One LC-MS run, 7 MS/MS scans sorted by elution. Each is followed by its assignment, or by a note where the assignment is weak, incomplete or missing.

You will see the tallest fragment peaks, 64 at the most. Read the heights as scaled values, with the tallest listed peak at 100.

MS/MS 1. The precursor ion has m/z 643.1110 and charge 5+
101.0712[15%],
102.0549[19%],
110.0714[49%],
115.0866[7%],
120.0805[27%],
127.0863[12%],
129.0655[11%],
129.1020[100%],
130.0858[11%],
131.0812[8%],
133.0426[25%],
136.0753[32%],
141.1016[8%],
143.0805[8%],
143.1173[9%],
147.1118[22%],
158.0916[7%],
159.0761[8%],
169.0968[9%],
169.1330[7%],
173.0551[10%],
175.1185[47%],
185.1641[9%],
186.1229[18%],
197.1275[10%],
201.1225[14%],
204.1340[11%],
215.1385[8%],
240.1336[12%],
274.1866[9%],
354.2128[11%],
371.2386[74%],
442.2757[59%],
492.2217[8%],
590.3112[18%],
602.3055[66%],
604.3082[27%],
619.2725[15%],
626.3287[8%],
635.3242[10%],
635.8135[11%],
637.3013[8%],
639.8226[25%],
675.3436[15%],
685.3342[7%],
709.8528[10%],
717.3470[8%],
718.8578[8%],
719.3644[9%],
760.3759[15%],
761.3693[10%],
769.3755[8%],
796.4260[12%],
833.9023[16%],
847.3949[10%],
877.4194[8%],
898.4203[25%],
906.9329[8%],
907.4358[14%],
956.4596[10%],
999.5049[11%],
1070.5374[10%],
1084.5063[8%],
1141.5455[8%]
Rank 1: KRELDVEEAHAASTEEKEAGVGN[Deamidated]GTC[Carbamidomethyl]APVR
Certainty: high, 95%
Measured neutral mass: 3210.519 Da
Annotation:
101.0712[15%] "AG-CO internal",
102.0549[19%] "immonium E",
110.0714[49%] "immonium H",
115.0866[7%] "AA-CO internal",
120.0805[27%] "?",
127.0863[12%] "?",
129.0655[11%] "AG internal",
129.1020[100%] "?",
130.0858[11%] "?",
131.0812[8%] "AS-CO internal",
133.0426[25%] "immonium C(cam)",
136.0753[32%] "?",
141.1016[8%] "AP-CO internal",
143.0805[8%] "AA internal",
143.1173[9%] "?",
147.1118[22%] "?",
158.0916[7%] "y1-NH3",
159.0761[8%] "AS internal",
169.0968[9%] "AP internal",
169.1330[7%] "PV-CO internal",
173.0551[10%] "GN[Deamidated] internal",
175.1185[47%] "y1",
185.1641[9%] "?",
186.1229[18%] "y3++",
197.1275[10%] "PV internal",
201.1225[14%] "?",
204.1340[11%] "?",
215.1385[8%] "?",
240.1336[12%] "?",
274.1866[9%] "y2",
354.2128[11%] "y3-NH3",
371.2386[74%] "y3",
442.2757[59%] "y4",
492.2217[8%] "?",
590.3112[18%] "?",
602.3055[66%] "y5",
604.3082[27%] "b10++",
619.2725[15%] "?",
626.3287[8%] "?",
635.3242[10%] "?",
635.8135[11%] "?",
637.3013[8%] "?",
639.8226[25%] "b11++",
675.3436[15%] "b12++",
685.3342[7%] "?",
709.8528[10%] "b13-H2O++",
717.3470[8%] "?",
718.8578[8%] "b13++",
719.3644[9%] "b13++ 13C",
760.3759[15%] "y7",
761.3693[10%] "?",
769.3755[8%] "b14++",
796.4260[12%] "?",
833.9023[16%] "b15++",
847.3949[10%] "?",
877.4194[8%] "?",
898.4203[25%] "b16++",
906.9329[8%] "?",
907.4358[14%] "?",
956.4596[10%] "?",
999.5049[11%] "b8",
1070.5374[10%] "b9",
1084.5063[8%] "?",
1141.5455[8%] "y12-H2O"

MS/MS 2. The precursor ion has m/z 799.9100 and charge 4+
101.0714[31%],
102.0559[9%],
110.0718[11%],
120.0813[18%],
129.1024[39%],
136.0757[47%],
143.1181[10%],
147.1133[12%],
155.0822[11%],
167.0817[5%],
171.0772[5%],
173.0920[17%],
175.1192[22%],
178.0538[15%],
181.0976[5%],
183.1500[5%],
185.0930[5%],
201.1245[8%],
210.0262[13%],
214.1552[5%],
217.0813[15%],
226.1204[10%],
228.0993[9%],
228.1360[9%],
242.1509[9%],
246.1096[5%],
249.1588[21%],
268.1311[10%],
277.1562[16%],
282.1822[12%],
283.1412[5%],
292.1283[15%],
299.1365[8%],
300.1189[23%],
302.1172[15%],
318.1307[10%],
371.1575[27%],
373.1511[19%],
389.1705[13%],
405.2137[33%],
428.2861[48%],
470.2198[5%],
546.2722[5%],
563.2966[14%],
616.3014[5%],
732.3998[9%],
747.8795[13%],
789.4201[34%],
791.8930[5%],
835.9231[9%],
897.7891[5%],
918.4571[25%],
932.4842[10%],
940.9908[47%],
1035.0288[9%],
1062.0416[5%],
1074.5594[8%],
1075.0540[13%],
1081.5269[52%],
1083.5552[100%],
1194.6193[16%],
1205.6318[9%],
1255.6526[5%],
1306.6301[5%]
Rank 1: TDTAVQATGSVPSTPIAHRGPSSSLNTPGSFR
Certainty: high, 90%
Measured neutral mass: 3195.611 Da
Annotation:
101.0714[31%] "immonium Q",
102.0559[9%] "?",
110.0718[11%] "immonium H",
120.0813[18%] "immonium F",
129.1024[39%] "?",
136.0757[47%] "?",
143.1181[10%] "?",
147.1133[12%] "?",
155.0822[11%] "?",
167.0817[5%] "?",
171.0772[5%] "?",
173.0920[17%] "?",
175.1192[22%] "y1",
178.0538[15%] "?",
181.0976[5%] "?",
183.1500[5%] "?",
185.0930[5%] "?",
201.1245[8%] "?",
210.0262[13%] "?",
214.1552[5%] "?",
217.0813[15%] "b2",
226.1204[10%] "?",
228.0993[9%] "TGS-H2O internal",
228.1360[9%] "?",
242.1509[9%] "?",
246.1096[5%] "TGS internal",
249.1588[21%] "?",
268.1311[10%] "?",
277.1562[16%] "?",
282.1822[12%] "PIA internal",
283.1412[5%] "?",
292.1283[15%] "GSF internal",
299.1365[8%] "?",
300.1189[23%] "b3-H2O",
302.1172[15%] "?",
318.1307[10%] "b3",
371.1575[27%] "b4-H2O",
373.1511[19%] "?",
389.1705[13%] "b4",
405.2137[33%] "?",
428.2861[48%] "?",
470.2198[5%] "b5-H2O",
546.2722[5%] "y5-NH3",
563.2966[14%] "y5",
616.3014[5%] "b6",
732.3998[9%] "?",
747.8795[13%] "?",
789.4201[34%] "?",
791.8930[5%] "y15-NH3++",
835.9231[9%] "y16++",
897.7891[5%] "?",
918.4571[25%] "?",
932.4842[10%] "y18-NH3++",
940.9908[47%] "y18++",
1035.0288[9%] "y20++",
1062.0416[5%] "?",
1074.5594[8%] "y21-H2O++",
1075.0540[13%] "y21-NH3++",
1081.5269[52%] "?",
1083.5552[100%] "y21++",
1194.6193[16%] "?",
1205.6318[9%] "?",
1255.6526[5%] "y25++",
1306.6301[5%] "y13"

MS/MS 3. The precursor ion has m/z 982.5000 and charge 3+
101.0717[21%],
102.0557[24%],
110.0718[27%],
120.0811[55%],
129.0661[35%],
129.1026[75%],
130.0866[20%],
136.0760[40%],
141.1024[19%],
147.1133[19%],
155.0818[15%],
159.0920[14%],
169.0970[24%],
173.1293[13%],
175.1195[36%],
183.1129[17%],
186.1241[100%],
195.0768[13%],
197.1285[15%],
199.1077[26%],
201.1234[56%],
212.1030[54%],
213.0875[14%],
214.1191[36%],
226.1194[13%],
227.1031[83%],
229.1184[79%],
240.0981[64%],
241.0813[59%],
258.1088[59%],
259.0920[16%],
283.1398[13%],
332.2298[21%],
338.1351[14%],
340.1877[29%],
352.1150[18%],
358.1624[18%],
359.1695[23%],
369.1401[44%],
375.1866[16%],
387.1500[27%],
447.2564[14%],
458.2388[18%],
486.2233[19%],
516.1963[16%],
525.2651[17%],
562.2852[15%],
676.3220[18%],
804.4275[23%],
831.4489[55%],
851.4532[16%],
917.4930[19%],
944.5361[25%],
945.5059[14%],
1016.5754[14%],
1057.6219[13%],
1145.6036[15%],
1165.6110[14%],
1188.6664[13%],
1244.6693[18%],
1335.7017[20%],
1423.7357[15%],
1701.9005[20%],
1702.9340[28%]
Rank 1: VEEQEPELTSTPNFVVEVIKNDDGKK picked at isotope +1
Certainty: high, 90%
Measured neutral mass: 2944.478 Da (M+1 peak)
Annotation:
101.0717[21%] "immonium Q",
102.0557[24%] "immonium E",
110.0718[27%] "?",
120.0811[55%] "immonium F",
129.0661[35%] "?",
129.1026[75%] "y1-H2O",
130.0866[20%] "y1-NH3",
136.0760[40%] "?",
141.1024[19%] "?",
147.1133[19%] "y1",
155.0818[15%] "?",
159.0920[14%] "?",
169.0970[24%] "?",
173.1293[13%] "?",
175.1195[36%] "?",
183.1129[17%] "?",
186.1241[100%] "?",
195.0768[13%] "?",
197.1285[15%] "?",
199.1077[26%] "?",
201.1234[56%] "a2",
212.1030[54%] "?",
213.0875[14%] "?",
214.1191[36%] "?",
226.1194[13%] "?",
227.1031[83%] "?",
229.1184[79%] "b2",
240.0981[64%] "?",
241.0813[59%] "?",
258.1088[59%] "?",
259.0920[16%] "?",
283.1398[13%] "?",
332.2298[21%] "y3",
338.1351[14%] "?",
340.1877[29%] "PEL internal",
352.1150[18%] "?",
358.1624[18%] "b3",
359.1695[23%] "PNF internal",
369.1401[44%] "EEQ-H2O internal",
375.1866[16%] "?",
387.1500[27%] "EEQ internal",
447.2564[14%] "y4",
458.2388[18%] "PNFV internal",
486.2233[19%] "b4",
516.1963[16%] "EEQE internal",
525.2651[17%] "?",
562.2852[15%] "y5",
676.3220[18%] "y6",
804.4275[23%] "y7",
831.4489[55%] "?",
851.4532[16%] "y15++",
917.4930[19%] "y8",
944.5361[25%] "?",
945.5059[14%] "y17++",
1016.5754[14%] "y9",
1057.6219[13%] "?",
1145.6036[15%] "y10",
1165.6110[14%] "y21++",
1188.6664[13%] "?",
1244.6693[18%] "y11",
1335.7017[20%] "?",
1423.7357[15%] "?",
1701.9005[20%] "y15",
1702.9340[28%] "?"

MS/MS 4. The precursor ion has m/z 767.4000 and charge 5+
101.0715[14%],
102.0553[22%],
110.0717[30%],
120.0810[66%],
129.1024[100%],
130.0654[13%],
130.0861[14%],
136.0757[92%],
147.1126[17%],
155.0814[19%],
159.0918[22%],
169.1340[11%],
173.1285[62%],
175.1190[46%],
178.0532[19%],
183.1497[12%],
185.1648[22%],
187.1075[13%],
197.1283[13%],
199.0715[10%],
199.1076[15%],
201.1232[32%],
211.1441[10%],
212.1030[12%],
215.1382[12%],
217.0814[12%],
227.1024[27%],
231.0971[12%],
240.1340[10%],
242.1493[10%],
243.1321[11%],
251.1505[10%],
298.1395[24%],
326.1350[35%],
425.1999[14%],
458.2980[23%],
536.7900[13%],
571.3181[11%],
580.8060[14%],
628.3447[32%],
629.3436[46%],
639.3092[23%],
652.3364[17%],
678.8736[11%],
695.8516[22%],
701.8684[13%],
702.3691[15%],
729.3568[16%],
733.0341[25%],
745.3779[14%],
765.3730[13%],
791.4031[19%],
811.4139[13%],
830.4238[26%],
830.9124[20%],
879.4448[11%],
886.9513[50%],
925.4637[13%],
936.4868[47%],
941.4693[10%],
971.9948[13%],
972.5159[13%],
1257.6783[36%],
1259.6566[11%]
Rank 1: RSSSWKETELVVVDTPGIFDTEVPNAETSKEIIR
Certainty: low, 60%
Measured neutral mass: 3831.964 Da
Annotation:
101.0715[14%] "?",
102.0553[22%] "immonium E",
110.0717[30%] "?",
120.0810[66%] "immonium F",
129.1024[100%] "?",
130.0654[13%] "?",
130.0861[14%] "?",
136.0757[92%] "?",
147.1126[17%] "?",
155.0814[19%] "?",
159.0918[22%] "immonium W",
169.1340[11%] "?",
173.1285[62%] "?",
175.1190[46%] "y1",
178.0532[19%] "?",
183.1497[12%] "?",
185.1648[22%] "?",
187.1075[13%] "?",
197.1283[13%] "?",
199.0715[10%] "?",
199.1076[15%] "?",
201.1232[32%] "?",
211.1441[10%] "?",
212.1030[12%] "?",
215.1382[12%] "?",
217.0814[12%] "?",
227.1024[27%] "?",
231.0971[12%] "?",
240.1340[10%] "?",
242.1493[10%] "?",
243.1321[11%] "?",
251.1505[10%] "?",
298.1395[24%] "?",
326.1350[35%] "?",
425.1999[14%] "?",
458.2980[23%] "?",
536.7900[13%] "?",
571.3181[11%] "?",
580.8060[14%] "?",
628.3447[32%] "?",
629.3436[46%] "y11++",
639.3092[23%] "?",
652.3364[17%] "b11++",
678.8736[11%] "y12++",
695.8516[22%] "?",
701.8684[13%] "b12++",
702.3691[15%] "b12++ 13C",
729.3568[16%] "?",
733.0341[25%] "?",
745.3779[14%] "?",
765.3730[13%] "?",
791.4031[19%] "?",
811.4139[13%] "?",
830.4238[26%] "?",
830.9124[20%] "?",
879.4448[11%] "?",
886.9513[50%] "?",
925.4637[13%] "?",
936.4868[47%] "b17++",
941.4693[10%] "?",
971.9948[13%] "?",
972.5159[13%] "y17-H2O++",
1257.6783[36%] "y11",
1259.6566[11%] "?"

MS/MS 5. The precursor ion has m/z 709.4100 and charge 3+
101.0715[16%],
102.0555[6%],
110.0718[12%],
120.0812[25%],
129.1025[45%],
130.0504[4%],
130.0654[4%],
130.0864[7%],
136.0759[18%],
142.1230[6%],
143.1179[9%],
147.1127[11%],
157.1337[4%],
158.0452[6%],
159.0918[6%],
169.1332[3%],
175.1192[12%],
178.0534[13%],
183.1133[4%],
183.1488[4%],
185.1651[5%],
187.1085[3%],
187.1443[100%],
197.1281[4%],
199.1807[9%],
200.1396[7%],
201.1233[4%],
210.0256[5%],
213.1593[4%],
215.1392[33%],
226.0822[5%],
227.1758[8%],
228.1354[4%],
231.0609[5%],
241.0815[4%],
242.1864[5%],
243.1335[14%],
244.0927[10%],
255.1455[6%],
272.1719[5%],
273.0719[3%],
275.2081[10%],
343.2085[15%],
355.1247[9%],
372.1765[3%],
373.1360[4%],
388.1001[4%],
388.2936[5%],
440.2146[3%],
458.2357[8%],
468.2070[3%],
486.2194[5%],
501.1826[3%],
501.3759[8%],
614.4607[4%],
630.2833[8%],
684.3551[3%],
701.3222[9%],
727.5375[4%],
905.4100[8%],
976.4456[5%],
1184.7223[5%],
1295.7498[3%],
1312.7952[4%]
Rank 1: TILEENIQDQDVLLLIKK picked at isotope +1
Certainty: high, 90%
Measured neutral mass: 2125.208 Da (M+1 peak)
Annotation:
101.0715[16%] "immonium Q",
102.0555[6%] "immonium E",
110.0718[12%] "?",
120.0812[25%] "?",
129.1025[45%] "y1-H2O",
130.0504[4%] "?",
130.0654[4%] "?",
130.0864[7%] "y1-NH3",
136.0759[18%] "?",
142.1230[6%] "?",
143.1179[9%] "?",
147.1127[11%] "y1",
157.1337[4%] "?",
158.0452[6%] "?",
159.0918[6%] "?",
169.1332[3%] "?",
175.1192[12%] "?",
178.0534[13%] "?",
183.1133[4%] "?",
183.1488[4%] "?",
185.1651[5%] "?",
187.1085[3%] "?",
187.1443[100%] "a2",
197.1281[4%] "b2-H2O",
199.1807[9%] "?",
200.1396[7%] "?",
201.1233[4%] "?",
210.0256[5%] "?",
213.1593[4%] "?",
215.1392[33%] "b2",
226.0822[5%] "?",
227.1758[8%] "?",
228.1354[4%] "?",
231.0609[5%] "?",
241.0815[4%] "?",
242.1864[5%] "?",
243.1335[14%] "?",
244.0927[10%] "?",
255.1455[6%] "?",
272.1719[5%] "?",
273.0719[3%] "?",
275.2081[10%] "y2",
343.2085[15%] "?",
355.1247[9%] "EEN-H2O internal",
372.1765[3%] "LEE internal",
373.1360[4%] "EEN internal",
388.1001[4%] "?",
388.2936[5%] "y3",
440.2146[3%] "?",
458.2357[8%] "?",
468.2070[3%] "?",
486.2194[5%] "LEEN internal",
501.1826[3%] "?",
501.3759[8%] "y4",
614.4607[4%] "y5",
630.2833[8%] "?",
684.3551[3%] "?",
701.3222[9%] "?",
727.5375[4%] "y6",
905.4100[8%] "?",
976.4456[5%] "?",
1184.7223[5%] "y10",
1295.7498[3%] "y11-NH3",
1312.7952[4%] "y11"

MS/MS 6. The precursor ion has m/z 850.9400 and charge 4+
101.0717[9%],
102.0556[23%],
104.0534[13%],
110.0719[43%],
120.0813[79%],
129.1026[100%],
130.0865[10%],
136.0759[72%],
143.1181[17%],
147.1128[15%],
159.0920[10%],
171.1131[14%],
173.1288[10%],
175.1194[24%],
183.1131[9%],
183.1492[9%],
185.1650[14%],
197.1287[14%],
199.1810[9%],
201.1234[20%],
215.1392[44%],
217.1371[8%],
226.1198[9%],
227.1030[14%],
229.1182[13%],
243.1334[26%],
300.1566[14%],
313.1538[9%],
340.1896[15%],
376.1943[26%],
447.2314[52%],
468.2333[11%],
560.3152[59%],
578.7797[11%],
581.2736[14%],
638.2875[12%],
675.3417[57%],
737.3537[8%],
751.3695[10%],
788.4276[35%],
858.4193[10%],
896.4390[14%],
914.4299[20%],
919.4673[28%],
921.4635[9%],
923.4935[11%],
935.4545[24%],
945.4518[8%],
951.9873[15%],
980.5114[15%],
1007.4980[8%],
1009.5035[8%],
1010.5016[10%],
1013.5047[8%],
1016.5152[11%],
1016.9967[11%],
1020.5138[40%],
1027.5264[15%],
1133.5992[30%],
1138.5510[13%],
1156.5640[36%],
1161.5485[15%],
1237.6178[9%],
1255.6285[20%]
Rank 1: ELYLSHNGIEVIEGLENNNKLTMLDIASNR picked at isotope +1
Certainty: high, 90%
Measured neutral mass: 3399.731 Da (M+1 peak)
Annotation:
101.0717[9%] "?",
102.0556[23%] "a1",
104.0534[13%] "immonium M",
110.0719[43%] "immonium H",
120.0813[79%] "?",
129.1026[100%] "?",
130.0865[10%] "?",
136.0759[72%] "immonium Y",
143.1181[17%] "GI-CO internal",
147.1128[15%] "?",
159.0920[10%] "?",
171.1131[14%] "GI internal",
173.1288[10%] "LS-CO internal",
175.1194[24%] "y1",
183.1131[9%] "LS-H2O internal",
183.1492[9%] "?",
185.1650[14%] "?",
197.1287[14%] "?",
199.1810[9%] "?",
201.1234[20%] "LS internal",
215.1392[44%] "a2",
217.1371[8%] "?",
226.1198[9%] "?",
227.1030[14%] "?",
229.1182[13%] "EV internal",
243.1334[26%] "b2",
300.1566[14%] "GIE internal",
313.1538[9%] "?",
340.1896[15%] "?",
376.1943[26%] "y3",
447.2314[52%] "y4",
468.2333[11%] "?",
560.3152[59%] "y5",
578.7797[11%] "b10++",
581.2736[14%] "?",
638.2875[12%] "?",
675.3417[57%] "y6",
737.3537[8%] "?",
751.3695[10%] "?",
788.4276[35%] "y7",
858.4193[10%] "y15-NH3++",
896.4390[14%] "?",
914.4299[20%] "b8",
919.4673[28%] "y8",
921.4635[9%] "?",
923.4935[11%] "?",
935.4545[24%] "?",
945.4518[8%] "?",
951.9873[15%] "y17++",
980.5114[15%] "?",
1007.4980[8%] "y18-H2O++",
1009.5035[8%] "b9-H2O",
1010.5016[10%] "b9-NH3",
1013.5047[8%] "?",
1016.5152[11%] "y18++",
1016.9967[11%] "?",
1020.5138[40%] "y9",
1027.5264[15%] "b9",
1133.5992[30%] "y10",
1138.5510[13%] "b10-H2O",
1156.5640[36%] "b10",
1161.5485[15%] "?",
1237.6178[9%] "b11-H2O",
1255.6285[20%] "b11"

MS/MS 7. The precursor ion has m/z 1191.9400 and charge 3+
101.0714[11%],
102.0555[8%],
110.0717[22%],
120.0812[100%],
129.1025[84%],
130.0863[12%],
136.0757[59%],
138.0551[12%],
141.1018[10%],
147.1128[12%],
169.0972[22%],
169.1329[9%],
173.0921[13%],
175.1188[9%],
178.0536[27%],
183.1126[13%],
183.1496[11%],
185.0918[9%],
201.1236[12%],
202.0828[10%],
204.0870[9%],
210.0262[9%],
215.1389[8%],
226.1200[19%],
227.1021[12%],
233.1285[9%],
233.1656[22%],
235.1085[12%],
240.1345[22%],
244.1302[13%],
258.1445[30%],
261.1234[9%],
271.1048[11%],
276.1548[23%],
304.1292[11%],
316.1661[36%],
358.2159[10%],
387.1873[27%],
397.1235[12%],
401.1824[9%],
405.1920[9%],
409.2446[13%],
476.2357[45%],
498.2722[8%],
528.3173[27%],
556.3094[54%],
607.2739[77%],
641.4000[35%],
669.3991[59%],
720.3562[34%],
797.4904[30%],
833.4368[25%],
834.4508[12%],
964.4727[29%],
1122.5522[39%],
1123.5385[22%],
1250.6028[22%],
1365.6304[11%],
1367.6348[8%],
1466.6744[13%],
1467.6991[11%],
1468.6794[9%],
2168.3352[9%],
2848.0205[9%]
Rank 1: LKPAFIKPYGTVTAAN[Deamidated]SSFLTDGASAMLIMAEEK
Certainty: moderate, 75%
Other candidates: LKPAFIKPYGTVTAANSSFLTDGASAMLIMAEEK picked at isotope +1 [very low, 15%]
The extra dalton could be deamidation or an isotope peak.
Measured neutral mass: 3572.798 Da
Annotation, taking the likeliest candidate:
101.0714[11%] "?",
102.0555[8%] "immonium E",
110.0717[22%] "?",
120.0812[100%] "immonium F",
129.1025[84%] "y1-H2O",
130.0863[12%] "y1-NH3",
136.0757[59%] "immonium Y",
138.0551[12%] "?",
141.1018[10%] "PA-CO internal",
147.1128[12%] "y1",
169.0972[22%] "PA internal",
169.1329[9%] "?",
173.0921[13%] "TA internal",
175.1188[9%] "?",
178.0536[27%] "?",
183.1126[13%] "TV-H2O internal",
183.1496[11%] "?",
185.0918[9%] "?",
201.1236[12%] "TV internal",
202.0828[10%] "?",
204.0870[9%] "?",
210.0262[9%] "?",
215.1389[8%] "LT internal",
226.1200[19%] "?",
227.1021[12%] "?",
233.1285[9%] "PY-CO internal",
233.1656[22%] "?",
235.1085[12%] "SF internal",
240.1345[22%] "?",
244.1302[13%] "TAA internal",
258.1445[30%] "y2-H2O",
261.1234[9%] "PY internal",
271.1048[11%] "?",
276.1548[23%] "y2",
304.1292[11%] "?",
316.1661[36%] "PAF internal",
358.2159[10%] "MLI internal",
387.1873[27%] "y3-H2O",
397.1235[12%] "?",
401.1824[9%] "?",
405.1920[9%] "y3",
409.2446[13%] "?",
476.2357[45%] "y4",
498.2722[8%] "?",
528.3173[27%] "?",
556.3094[54%] "?",
607.2739[77%] "y5",
641.4000[35%] "?",
669.3991[59%] "?",
720.3562[34%] "y6",
797.4904[30%] "?",
833.4368[25%] "y7",
834.4508[12%] "?",
964.4727[29%] "y8",
1122.5522[39%] "y10",
1123.5385[22%] "?",
1250.6028[22%] "y12",
1365.6304[11%] "y13",
1367.6348[8%] "?",
1466.6744[13%] "y14",
1467.6991[11%] "?",
1468.6794[9%] "?",
2168.3352[9%] "?",
2848.0205[9%] "?"

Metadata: Taxon: Homo sapiens. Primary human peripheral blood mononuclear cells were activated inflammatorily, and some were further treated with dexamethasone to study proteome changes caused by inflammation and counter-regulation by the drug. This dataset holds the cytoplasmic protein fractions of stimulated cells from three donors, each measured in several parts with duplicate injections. Conditions of this sample: material: peripheral blood mononuclear cells; treatment: inflammatory stimulation; extract: cytoplasmic protein fraction; method: Q Exactive, shotgun LC-MS/MS. Digestion protease: trypsin. The fragments were produced by HCD.